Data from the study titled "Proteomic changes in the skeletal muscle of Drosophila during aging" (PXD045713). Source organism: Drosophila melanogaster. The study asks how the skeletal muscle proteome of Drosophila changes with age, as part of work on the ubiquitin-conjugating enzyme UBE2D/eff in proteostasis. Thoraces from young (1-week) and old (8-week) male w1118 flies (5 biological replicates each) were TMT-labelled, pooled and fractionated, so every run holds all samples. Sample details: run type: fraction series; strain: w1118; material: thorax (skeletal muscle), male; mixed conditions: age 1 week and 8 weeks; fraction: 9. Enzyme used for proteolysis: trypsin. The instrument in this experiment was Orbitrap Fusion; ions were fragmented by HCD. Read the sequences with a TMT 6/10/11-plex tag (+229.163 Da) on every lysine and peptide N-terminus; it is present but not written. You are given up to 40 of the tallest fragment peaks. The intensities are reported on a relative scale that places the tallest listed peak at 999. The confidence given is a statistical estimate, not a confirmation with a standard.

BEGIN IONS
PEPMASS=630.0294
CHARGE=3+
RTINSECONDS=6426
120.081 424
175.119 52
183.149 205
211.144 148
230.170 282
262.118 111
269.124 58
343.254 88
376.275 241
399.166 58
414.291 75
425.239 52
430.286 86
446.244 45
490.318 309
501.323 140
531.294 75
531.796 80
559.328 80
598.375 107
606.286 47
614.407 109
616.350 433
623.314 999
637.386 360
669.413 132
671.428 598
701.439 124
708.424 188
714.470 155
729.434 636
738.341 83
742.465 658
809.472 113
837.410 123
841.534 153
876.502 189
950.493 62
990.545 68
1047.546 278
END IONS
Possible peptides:
#1 IASLGAVPLVDPSYTR [99%]
Modified residues: only the fixed ones
Calculated mass: 1887.0669 Da
Error: -0.3 ppm
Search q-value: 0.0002
Neutral mass: 1887.066 Da
Residues whose order the peaks leave open: P12-T15
Labelled peaks:
175.119  y1
183.149  int(PL-CO)
211.144  int(PL)
230.170  tag ion
343.254  b1
414.291  b2
425.239  int(PLVD)
501.323  b3
606.286  y5-NH3
614.407  b4
623.314  y5
671.428  b5
714.470  a6
738.341  y6
742.465  b6
837.410  y7
841.534  b7
950.493  y8
1047.546  y9